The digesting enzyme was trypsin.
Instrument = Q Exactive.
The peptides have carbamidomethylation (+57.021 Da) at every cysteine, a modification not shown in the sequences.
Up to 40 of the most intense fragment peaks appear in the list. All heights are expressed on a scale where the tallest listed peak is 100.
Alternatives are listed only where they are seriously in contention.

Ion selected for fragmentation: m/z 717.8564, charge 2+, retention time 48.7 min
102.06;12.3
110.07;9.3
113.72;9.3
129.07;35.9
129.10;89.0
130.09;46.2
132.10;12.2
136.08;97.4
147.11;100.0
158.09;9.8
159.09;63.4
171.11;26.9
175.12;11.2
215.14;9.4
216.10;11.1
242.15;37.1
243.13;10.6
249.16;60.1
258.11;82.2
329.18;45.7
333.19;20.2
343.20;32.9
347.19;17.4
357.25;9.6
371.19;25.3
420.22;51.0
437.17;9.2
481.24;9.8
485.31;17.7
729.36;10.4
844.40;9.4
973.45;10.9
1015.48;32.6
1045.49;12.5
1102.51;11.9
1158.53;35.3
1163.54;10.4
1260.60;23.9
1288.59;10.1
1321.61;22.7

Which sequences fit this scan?
IGTYDRPPDSWK
Assignment confidence: secure

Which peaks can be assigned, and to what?
y1 = 147.11, y2 = 333.19, y3 = 420.22, y6 = 729.36, y9 = 1163.54, y11 = 1321.61, b2 = 171.11, b9 = 1015.48, b10 = 1102.51, b11 = 1288.59, y1-H2O = 129.10, y1-NH3 = 130.09, a11 = 1260.60, int(GTYD) = 437.17, immonium Y = 136.08, immonium W = 159.09

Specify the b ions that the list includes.
b2, b9, b10 and b11.